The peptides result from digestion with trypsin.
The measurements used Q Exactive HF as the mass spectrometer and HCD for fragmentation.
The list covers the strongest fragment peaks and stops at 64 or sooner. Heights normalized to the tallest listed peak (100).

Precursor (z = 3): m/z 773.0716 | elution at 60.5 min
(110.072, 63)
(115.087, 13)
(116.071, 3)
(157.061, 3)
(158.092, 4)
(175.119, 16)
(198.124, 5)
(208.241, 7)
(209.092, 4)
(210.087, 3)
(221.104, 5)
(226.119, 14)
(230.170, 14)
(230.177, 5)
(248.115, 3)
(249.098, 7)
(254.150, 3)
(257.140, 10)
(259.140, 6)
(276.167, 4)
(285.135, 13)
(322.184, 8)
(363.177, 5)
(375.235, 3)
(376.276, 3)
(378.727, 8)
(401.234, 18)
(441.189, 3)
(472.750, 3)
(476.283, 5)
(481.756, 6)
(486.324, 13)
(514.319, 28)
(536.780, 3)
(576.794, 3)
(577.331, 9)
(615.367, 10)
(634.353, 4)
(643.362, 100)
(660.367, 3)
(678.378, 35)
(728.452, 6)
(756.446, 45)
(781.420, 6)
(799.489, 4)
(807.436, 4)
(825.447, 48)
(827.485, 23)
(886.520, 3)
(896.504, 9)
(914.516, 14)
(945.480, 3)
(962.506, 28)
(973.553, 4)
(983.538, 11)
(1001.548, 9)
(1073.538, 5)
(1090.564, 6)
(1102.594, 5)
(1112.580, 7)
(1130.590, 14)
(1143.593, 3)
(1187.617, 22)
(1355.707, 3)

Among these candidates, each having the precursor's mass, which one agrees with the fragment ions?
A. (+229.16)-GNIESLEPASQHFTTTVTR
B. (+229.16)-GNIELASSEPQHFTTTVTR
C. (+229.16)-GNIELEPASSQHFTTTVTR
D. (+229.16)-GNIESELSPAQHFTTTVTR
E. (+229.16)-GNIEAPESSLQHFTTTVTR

B fits best. b and y ions matched: 14 for A, 20 for B, 15 for C, 14 for D and 14 for E.

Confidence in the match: 0.99
Explained peaks: y1 = 175.119; y2 = 276.167; y3 = 375.235; y4 = 476.283; y5 = 577.331; y6 = 678.378; y7 = 825.447; y8 = 962.506; y8++ = 481.756; y9 = 1090.564; y10 = 1187.617; b2 = 401.234; b3 = 514.319; b4 = 643.362; b5 = 756.446; b6 = 827.485; b7 = 914.516; b8 = 1001.548; b9 = 1130.590; b11 = 1355.707; y1-NH3 = 158.092; y2-NH3 = 259.140; y6-H2O = 660.367; y7-H2O = 807.436; y8-NH3 = 945.480; y8-H2O++ = 472.750; y9-NH3 = 1073.538; y9-H2O++ = 536.780; b7-H2O = 896.504; b8-H2O = 983.538; b9-H2O = 1112.580; a3 = 486.324; a4 = 615.367; a5 = 728.452; a6 = 799.489; a7 = 886.520; a8 = 973.553; a9 = 1102.594; internal-PQ-CO = 198.124; internal-PQ = 226.119; internal-HF-CO = 257.140; internal-HF = 285.135; internal-PQH = 363.177; imm H = 110.072; intact tag = 230.170